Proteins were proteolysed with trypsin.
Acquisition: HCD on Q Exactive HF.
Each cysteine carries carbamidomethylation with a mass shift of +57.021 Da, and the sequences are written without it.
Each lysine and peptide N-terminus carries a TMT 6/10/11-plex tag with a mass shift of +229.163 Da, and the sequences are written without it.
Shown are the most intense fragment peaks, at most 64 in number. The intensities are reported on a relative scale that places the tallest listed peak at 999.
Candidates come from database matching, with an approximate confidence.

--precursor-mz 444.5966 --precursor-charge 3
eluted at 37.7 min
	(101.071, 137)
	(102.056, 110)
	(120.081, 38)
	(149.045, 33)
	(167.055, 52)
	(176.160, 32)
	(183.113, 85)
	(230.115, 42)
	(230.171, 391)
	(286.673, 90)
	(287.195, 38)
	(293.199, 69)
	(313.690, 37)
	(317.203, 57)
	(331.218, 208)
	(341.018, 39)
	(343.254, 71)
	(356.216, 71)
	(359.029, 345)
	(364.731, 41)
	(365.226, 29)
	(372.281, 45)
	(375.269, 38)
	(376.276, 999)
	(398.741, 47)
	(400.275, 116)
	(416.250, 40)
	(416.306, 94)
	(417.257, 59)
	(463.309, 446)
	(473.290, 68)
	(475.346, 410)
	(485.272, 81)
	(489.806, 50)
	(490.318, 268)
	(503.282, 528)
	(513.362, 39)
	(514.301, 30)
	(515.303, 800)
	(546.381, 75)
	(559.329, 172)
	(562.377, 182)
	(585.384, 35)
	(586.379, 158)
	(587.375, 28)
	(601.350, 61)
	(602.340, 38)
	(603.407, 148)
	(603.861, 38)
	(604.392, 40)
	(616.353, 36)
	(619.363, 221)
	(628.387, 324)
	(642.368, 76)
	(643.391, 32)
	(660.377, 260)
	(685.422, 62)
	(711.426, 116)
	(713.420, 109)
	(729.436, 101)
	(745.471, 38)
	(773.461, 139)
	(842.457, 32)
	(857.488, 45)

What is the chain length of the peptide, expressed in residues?
The peptide has 7 residues.

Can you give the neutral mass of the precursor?
In daltons, 1330.768, from (m/z − 1.00728) × 3.

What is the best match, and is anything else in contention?
WSPLENK [high]

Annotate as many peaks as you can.
102.056 imm. E | 230.171 cleaved tag | 376.276 y1 | 416.250 b1 | 473.290 y2-NH3 | 485.272 b2-H2O | 490.318 y2 | 503.282 b2 | 601.350 y3-H2O | 602.340 y3-NH3 | 619.363 y3 | 685.422 a4 | 713.420 b4 | 842.457 b5

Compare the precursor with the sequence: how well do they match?
The theoretical value, m/z 444.5956, yields a relative error of +2.2 ppm.

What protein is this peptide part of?
Actin-related protein 2/3 complex subunit 1A (Arpc1a, Q99PD4), residues 104 to 110.

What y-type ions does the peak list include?
y1, y2 and y3.